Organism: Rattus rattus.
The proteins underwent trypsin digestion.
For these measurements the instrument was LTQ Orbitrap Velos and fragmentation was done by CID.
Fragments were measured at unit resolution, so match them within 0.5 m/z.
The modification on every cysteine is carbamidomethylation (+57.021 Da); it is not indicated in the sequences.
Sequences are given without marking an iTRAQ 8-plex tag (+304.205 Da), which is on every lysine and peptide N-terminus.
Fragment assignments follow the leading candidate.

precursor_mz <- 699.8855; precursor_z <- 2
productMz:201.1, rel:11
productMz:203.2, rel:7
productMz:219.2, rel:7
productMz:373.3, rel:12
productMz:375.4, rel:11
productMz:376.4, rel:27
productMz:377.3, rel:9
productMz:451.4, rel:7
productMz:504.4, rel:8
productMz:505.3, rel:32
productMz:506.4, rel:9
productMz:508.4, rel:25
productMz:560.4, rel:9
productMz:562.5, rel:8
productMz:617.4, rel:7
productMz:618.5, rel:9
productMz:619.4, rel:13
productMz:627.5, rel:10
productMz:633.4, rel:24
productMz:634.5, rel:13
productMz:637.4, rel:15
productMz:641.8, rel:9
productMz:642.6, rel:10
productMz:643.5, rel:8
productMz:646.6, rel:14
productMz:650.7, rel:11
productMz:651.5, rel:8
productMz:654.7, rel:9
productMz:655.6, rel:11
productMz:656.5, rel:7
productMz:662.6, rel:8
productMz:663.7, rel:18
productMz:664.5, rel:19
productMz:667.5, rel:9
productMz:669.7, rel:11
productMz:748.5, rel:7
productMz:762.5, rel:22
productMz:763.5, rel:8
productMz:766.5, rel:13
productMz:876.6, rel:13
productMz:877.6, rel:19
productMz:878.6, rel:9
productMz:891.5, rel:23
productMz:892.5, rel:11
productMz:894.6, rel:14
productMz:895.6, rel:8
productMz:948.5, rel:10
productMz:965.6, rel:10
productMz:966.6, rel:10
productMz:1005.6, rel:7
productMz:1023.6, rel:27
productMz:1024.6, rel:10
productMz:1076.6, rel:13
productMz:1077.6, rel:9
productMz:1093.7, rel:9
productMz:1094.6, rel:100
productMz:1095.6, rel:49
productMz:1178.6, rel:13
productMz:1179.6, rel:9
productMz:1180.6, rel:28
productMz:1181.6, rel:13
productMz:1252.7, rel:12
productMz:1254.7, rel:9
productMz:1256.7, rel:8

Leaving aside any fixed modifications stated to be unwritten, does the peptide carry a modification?
Nope.

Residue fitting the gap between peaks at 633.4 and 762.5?
Subtraction gives 129.1, which matches the residue mass of glutamate (E) (129.0).

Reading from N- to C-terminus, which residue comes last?
The residue is lysine (K).

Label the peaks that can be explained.
b_1 at 376.4, b_1 M+1 at 377.3, y_1 at 451.4, b_2 at 505.3, b_2 M+1 at 506.4, y_2 at 508.4, y_3-H2O at 619.4, b_3 at 633.4, y_3 at 637.4, y_4-H2O at 748.5, b_4 at 762.5, b_4 M+1 at 763.5, y_4 at 766.5, y_5-H2O at 876.6, y_5-NH3 at 877.6, y_5-NH3 M+1 at 878.6, b_5 at 891.5, b_5 M+1 at 892.5, y_5 at 894.6, y_5 M+1 at 895.6, b_6 at 948.5, y_6-H2O at 1005.6, y_6 at 1023.6, y_6 M+1 at 1024.6

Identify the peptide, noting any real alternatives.
AEQEEGK, probability 99%